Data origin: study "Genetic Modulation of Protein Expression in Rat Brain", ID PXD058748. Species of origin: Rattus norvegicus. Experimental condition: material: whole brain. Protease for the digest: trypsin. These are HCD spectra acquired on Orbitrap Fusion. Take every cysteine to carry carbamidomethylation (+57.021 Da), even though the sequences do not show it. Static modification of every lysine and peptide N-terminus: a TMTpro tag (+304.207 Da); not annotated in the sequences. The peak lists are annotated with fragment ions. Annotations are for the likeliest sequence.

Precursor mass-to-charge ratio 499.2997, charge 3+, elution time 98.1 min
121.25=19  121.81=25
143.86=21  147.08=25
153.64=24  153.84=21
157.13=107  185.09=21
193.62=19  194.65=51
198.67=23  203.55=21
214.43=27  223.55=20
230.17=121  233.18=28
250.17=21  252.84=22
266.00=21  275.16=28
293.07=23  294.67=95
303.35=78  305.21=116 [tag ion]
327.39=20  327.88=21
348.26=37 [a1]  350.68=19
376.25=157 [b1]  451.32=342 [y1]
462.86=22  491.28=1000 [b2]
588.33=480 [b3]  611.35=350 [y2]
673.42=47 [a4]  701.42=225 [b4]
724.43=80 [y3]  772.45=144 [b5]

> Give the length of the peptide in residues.
It contains 8 residues.

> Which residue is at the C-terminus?
Lysine, written K.

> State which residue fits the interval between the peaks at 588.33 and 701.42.
The gap amounts to 113.09; the matching residue is leucine or isoleucine (L/I) at residue mass 113.08.

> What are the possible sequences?
ADPLALCK
Confidence: confident, 99%

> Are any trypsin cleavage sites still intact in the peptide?
There are none.

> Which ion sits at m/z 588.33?
The identity of the m/z 588.33 peak is b3: the first 3 residues (ADP), charge 1+.